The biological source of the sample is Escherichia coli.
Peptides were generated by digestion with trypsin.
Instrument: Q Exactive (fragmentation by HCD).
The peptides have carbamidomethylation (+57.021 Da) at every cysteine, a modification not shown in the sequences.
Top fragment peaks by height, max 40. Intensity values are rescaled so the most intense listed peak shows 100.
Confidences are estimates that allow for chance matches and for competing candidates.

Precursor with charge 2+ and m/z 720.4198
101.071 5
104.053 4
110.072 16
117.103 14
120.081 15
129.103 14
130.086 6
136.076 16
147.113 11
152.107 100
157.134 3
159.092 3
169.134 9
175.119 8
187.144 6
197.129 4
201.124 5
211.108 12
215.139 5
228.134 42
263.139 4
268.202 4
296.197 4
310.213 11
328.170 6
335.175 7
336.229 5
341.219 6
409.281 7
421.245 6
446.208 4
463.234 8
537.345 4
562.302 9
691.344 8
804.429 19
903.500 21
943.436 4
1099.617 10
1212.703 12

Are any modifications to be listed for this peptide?
Yes. On the peptide: crotonylation on K4.

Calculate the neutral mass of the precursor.
That works out to 1438.825 Da: (m/z − 1.00728) × 2.

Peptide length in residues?
12 residues in total.

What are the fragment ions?
imm(Q) at 101.071; imm(M) at 104.053; y1-H2O at 129.103; y1-NH3 at 130.086; y1 at 147.113; b2-NH3 at 211.108; b2 at 228.134; y3 at 335.175; b3 at 341.219; int(LK(+68.03)V) at 409.281; y4-NH3 at 446.208; y4 at 463.234; b4 at 537.345; y5 at 562.302; y6 at 691.344; y7 at 804.429; y8 at 903.500; y9 at 1099.617; y10 at 1212.703

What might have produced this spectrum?
* VQLK(+68.03)VLEVQGMK 0.99

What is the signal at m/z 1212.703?
The signal at m/z 1212.703 is annotated y10: the last 10 residues (LKVLEVQGMK), charge 1+.

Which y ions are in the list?
y1, y3, y4, y5, y6, y7, y8, y9 and y10.